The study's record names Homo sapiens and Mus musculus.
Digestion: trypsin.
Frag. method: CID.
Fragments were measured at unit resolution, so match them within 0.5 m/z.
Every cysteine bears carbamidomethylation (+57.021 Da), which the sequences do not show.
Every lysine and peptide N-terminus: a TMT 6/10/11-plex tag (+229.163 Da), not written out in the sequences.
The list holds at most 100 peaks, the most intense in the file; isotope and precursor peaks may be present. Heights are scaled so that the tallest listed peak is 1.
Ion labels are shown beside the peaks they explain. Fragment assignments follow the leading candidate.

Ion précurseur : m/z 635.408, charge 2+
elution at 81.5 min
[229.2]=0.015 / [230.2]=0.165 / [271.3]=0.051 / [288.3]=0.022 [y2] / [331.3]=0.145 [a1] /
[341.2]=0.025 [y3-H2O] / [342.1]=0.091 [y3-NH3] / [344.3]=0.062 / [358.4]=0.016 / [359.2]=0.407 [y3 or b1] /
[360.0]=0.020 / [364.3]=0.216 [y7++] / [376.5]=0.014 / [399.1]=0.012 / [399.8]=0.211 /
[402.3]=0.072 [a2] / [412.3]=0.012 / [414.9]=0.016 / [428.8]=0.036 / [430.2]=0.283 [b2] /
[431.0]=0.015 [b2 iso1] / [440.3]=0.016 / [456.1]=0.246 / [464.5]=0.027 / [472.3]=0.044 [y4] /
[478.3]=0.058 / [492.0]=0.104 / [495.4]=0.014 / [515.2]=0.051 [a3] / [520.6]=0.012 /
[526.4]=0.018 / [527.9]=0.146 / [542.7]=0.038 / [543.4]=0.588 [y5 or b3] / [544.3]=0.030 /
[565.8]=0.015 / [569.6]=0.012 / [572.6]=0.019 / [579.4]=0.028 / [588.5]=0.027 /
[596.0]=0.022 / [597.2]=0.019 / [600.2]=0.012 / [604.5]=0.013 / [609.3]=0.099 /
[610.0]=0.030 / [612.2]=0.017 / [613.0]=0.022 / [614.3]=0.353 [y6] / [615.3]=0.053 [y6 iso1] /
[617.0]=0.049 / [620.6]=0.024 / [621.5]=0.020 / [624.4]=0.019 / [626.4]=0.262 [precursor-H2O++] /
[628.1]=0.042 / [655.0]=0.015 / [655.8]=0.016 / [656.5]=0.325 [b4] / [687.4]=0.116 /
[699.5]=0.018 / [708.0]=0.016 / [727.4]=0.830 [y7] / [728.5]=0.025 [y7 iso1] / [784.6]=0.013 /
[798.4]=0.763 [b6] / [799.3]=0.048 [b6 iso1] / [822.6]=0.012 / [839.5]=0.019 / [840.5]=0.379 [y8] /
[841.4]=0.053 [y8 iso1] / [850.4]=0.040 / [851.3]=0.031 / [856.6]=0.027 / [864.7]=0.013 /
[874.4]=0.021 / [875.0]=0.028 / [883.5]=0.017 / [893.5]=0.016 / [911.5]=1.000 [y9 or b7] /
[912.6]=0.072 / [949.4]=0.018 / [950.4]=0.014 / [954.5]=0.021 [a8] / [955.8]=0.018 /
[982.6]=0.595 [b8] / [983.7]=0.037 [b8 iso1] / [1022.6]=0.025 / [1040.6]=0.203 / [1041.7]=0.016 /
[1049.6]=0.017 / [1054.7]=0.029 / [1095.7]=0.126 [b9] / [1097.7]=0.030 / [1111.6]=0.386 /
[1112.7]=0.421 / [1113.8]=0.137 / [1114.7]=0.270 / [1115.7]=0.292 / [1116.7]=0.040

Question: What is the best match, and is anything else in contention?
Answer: EALLAALALR
Reliability: 99%
Not ruled out: none found